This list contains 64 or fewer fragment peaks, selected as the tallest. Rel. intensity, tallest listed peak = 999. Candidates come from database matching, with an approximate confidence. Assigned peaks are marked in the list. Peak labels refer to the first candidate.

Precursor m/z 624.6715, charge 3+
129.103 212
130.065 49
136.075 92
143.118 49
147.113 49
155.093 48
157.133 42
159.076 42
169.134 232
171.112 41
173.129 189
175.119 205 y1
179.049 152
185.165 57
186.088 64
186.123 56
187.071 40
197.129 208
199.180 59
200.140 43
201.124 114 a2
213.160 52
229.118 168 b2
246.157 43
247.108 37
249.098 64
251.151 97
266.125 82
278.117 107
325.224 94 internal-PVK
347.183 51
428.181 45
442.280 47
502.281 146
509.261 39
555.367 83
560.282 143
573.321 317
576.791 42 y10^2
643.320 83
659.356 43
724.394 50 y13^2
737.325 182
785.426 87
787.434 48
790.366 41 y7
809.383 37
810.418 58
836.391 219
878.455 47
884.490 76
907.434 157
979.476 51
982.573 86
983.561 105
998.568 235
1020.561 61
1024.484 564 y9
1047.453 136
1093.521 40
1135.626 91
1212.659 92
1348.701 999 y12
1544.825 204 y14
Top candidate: LDVPVPVKPHSGNEIDR (99%)
PTMs: none; Theoretical neutral mass: 1870.9901 Da; Bonds covered: 8 of 16; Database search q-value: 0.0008; Source protein: Tar ligand binding domain-containing protein (HWQ14_16170, A0A7H8UGV2); Species: Enterobacter cloacae

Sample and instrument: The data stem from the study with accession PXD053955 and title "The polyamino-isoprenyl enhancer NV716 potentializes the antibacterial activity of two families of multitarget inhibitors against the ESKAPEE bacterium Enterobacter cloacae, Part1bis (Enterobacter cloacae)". Organism of origin: Enterobacter cloacae. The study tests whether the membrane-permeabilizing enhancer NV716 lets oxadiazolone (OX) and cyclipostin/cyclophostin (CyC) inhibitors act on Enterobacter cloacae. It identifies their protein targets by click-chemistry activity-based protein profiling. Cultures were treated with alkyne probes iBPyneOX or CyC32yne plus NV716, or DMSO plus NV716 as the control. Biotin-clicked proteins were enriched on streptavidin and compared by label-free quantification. Conditions of this sample: strain: ATCC 23355; material: cell lysate; extract: streptavidin enrichment of click-labelled proteins. The sample was digested using trypsin. Data acquired on Q Exactive Plus. The software merged each recognised isotope cluster into one peak at charge 1.